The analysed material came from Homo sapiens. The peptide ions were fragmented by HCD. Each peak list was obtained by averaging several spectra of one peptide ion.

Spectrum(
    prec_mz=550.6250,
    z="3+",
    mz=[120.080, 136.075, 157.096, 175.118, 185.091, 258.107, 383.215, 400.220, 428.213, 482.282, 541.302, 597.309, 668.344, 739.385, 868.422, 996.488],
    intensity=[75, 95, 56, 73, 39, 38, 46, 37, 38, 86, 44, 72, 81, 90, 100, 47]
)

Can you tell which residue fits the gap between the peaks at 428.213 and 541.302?
Gap: 113.089 | Match: leucine or isoleucine (L/I) | Residue mass: 113.084

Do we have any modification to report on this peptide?
Nope.

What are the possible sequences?
SPSGVILQEAADVHAR (near certain)

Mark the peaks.
y1 at 175.118; y3 at 383.215; y4 at 482.282; y5 at 597.309; y6 at 668.344; y7 at 739.385; y8 at 868.422; y9 at 996.488; b2 at 185.091; b5 at 428.213; b6 at 541.302; a2 at 157.096; a5 at 400.220; internal QE at 258.107

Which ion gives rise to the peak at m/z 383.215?
The ion observed at m/z 383.215 is y3. It represents the last 3 residues (HAR), charge 1+.

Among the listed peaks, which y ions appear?
y1, y3, y4, y5, y6, y7, y8 and y9.

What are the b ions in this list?
b2, b5 and b6.

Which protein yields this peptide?
Desmoplakin (DSP, P15924), residues 987 to 1002.